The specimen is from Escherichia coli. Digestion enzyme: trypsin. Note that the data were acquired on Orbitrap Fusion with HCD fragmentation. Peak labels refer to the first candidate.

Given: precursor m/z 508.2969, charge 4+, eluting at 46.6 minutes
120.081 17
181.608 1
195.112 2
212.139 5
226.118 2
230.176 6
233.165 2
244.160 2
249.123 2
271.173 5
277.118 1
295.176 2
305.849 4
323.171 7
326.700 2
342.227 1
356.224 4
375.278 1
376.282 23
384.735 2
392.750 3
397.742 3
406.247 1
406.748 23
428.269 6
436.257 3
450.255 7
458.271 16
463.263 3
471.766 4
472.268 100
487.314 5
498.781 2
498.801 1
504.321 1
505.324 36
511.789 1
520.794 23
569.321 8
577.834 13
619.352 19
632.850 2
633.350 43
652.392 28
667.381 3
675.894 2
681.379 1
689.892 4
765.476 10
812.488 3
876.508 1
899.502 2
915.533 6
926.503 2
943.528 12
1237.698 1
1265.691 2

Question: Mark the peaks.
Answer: b6++ 472.27 | b9++ 633.35 | y2 505.32 | y3 652.39 | y1 376.28 | b5++ 406.75 | b7++ 520.79 | imm. F 120.08 | b6 943.53 | y4 765.48 | b8++ 569.32 | internal PPQ 323.17 | a6 915.53 | y2-H2O 487.31 | b10++ 689.89 | b4++ 356.22 | internal PPQL 436.26 | b5 812.49 | b6-H2O++ 463.26 | b5-H2O++ 397.74 | internal PQ 226.12 | internal FE-CO 249.12 | y2-H2O++ 244.16 | internal PP 195.11 | b9 1265.69 | y3++ 326.70 | b6-NH3 926.50 | internal FE 277.12 | b10-NH3++ 681.38 | b7-H2O++ 511.79 | y5-NH3 876.51 | a9 1237.70

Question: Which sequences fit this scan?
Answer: [TMT6plex]-RVPETMPPQLFEK[TMT6plex] (almost certain, 99%)

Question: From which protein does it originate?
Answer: NAD(P)H dehydrogenase (quinone) (wrbA, P0A8G6), residues 38 to 50.

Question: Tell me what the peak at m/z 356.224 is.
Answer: That peak, m/z 356.224, is b4++: the first 4 residues (RVPE), charge 2+.